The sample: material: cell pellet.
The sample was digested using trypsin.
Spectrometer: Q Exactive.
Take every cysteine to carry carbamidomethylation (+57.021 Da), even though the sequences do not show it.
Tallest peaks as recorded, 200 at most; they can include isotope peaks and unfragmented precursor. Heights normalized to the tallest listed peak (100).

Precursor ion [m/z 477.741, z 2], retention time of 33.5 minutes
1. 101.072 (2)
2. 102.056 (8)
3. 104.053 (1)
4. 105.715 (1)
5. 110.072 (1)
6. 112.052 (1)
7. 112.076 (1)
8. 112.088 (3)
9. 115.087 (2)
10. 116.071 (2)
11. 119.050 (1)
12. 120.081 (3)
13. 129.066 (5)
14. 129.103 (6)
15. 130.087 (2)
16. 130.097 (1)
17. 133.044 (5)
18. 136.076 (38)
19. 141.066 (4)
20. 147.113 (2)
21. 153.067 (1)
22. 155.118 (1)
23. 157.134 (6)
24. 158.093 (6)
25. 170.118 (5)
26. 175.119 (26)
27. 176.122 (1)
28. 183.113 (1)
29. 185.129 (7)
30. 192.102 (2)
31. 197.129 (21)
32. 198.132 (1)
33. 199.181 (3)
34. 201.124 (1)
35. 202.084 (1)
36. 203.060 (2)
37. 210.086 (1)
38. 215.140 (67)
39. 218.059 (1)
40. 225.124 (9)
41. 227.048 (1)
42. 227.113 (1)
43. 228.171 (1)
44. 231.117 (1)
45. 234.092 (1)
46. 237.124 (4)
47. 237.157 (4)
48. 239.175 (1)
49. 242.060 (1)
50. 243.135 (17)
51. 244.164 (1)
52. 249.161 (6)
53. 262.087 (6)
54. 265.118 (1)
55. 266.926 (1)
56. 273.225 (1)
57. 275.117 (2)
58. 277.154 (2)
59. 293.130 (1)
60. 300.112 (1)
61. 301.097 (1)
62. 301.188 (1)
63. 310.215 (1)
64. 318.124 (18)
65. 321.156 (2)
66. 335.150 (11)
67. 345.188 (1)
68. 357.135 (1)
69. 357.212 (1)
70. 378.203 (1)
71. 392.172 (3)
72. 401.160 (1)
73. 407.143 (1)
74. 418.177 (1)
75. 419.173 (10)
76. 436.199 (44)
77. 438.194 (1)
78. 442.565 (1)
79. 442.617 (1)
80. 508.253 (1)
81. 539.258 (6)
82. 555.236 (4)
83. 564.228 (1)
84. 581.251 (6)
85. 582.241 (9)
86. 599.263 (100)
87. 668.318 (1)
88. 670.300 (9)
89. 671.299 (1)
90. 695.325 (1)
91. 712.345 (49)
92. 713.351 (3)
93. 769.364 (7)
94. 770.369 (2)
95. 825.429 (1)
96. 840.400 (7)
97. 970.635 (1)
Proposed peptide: ELIYTCR
Certainty: very high, 99%
Modifications: only the fixed ones | Elemental formula: C41H67N11O13S | Protein: 3-hydroxybutyryl-CoA dehydratase (crt, A0A0B7GTK2)
Annotation: a1 (102.056); immonium R-NH3 (112.088); immonium C(cam) (133.044); immonium Y (136.076); y1-NH3 (158.093); y1 (175.119); y1 M+1 (176.122); a2 (215.140); b2-H2O (225.124); int TC-CO (234.092); int YT-CO (237.124); b2 (243.135); int IY-CO (249.161); int TC (262.087); int YT (265.118); int IY (277.154); y2-NH3 (318.124); y2 (335.150); int IYT (378.203); y3-NH3 (419.173); y3 (436.199); y4-H2O (581.251); y4-NH3 (582.241); y4 (599.263); y5-NH3 (695.325); y5 (712.345); y5 M+1 (713.351); y6 (825.429)